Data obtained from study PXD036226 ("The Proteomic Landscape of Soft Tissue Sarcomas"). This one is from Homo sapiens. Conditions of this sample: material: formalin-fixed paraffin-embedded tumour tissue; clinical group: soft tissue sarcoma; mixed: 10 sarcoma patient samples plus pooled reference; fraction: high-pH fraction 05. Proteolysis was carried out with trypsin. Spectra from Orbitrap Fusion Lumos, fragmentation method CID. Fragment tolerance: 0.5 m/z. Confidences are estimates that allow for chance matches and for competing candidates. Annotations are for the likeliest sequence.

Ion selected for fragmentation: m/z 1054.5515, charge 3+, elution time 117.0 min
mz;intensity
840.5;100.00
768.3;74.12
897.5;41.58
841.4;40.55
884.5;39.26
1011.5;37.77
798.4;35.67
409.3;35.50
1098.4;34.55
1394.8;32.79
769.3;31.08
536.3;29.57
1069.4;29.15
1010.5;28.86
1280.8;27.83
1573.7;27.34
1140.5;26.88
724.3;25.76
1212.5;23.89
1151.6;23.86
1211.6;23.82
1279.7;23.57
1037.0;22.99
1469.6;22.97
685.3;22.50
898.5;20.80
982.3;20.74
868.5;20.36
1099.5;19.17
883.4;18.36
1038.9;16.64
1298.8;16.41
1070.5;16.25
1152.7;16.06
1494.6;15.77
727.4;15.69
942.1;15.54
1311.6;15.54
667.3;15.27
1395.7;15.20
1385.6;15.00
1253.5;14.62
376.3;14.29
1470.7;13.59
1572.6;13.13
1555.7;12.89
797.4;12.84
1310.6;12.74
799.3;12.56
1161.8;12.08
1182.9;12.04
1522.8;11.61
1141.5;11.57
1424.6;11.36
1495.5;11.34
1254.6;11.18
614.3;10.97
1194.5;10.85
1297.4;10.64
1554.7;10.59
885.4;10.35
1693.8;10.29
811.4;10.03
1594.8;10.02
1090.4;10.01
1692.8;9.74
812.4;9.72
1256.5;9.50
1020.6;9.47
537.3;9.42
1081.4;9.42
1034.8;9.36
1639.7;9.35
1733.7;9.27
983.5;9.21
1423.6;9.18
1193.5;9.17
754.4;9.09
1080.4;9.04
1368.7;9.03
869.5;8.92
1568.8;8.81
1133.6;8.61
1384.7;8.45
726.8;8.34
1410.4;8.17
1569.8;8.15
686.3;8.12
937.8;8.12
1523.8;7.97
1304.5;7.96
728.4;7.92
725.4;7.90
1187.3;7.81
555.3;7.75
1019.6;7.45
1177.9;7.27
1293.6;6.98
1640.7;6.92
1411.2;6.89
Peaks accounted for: 409.3 y3 +PHR | 768.3 y6 +PFD | 883.4 y7 +D | 1069.4 y8 +W | 1140.5 y9 +A | 1368.7 y11 +DL | 1469.6 y12 +T | 1568.8 y13 +V | 1639.7 y14 +A | 884.5 y16^2 +GA | 942.1 y17^2 +N(+0.98) | 1161.8 y21^2 | 1304.5 y24^2 +TAL | 1410.4 y26^2 +PD | 555.3 b3 +(+229.16)-LPD | 727.4 b5 +TA | 840.5 b6 +L | 1151.6 b9 +PTL | 1279.7 b10 +Q | 1394.8 b11 +N(+0.98) | 1522.8 b13 +GA | 797.4 b14^2 +A | 897.5 b16^2 +VT | 1011.5 b18^2 +DL | 1494.6 b26^2 | 1020.6 b8-H2O | 1253.5 y10 or y23^2 | 1692.8 b15 or y15-H2O | 728.4 b5+i | 769.3 y6+i | 841.4 b6+i | 1070.5 y8+i | 1141.5 y9+i | 1152.7 b9+i | 1395.7 b11+i | 1470.7 y12+i | 1523.8 b13+i | 1569.8 y13+i | 1640.7 y14+i
Putative peptide: (+229.16)-LPDTALPTLQN(+0.98)GAAVTDLAWDPFDPHR
Confidence: high, 98%
PTMs: a TMT 6/10/11-plex tag on the N-terminus and deamidation on N11
Elemental formula: C140[13C]4H218N35[15N]O44
Monoisotopic mass: 3160.6032 Da
Matched intensity: 50%
Cleavages seen: 17 of 26
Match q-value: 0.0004
From protein: Coronin-7 (CORO7, P57737)
Organism: Homo sapiens
Residues the ladder does not order: P2-D3, T4-A5, P7-L9, G12-A13, D17-L18, P22-D24, P25-H26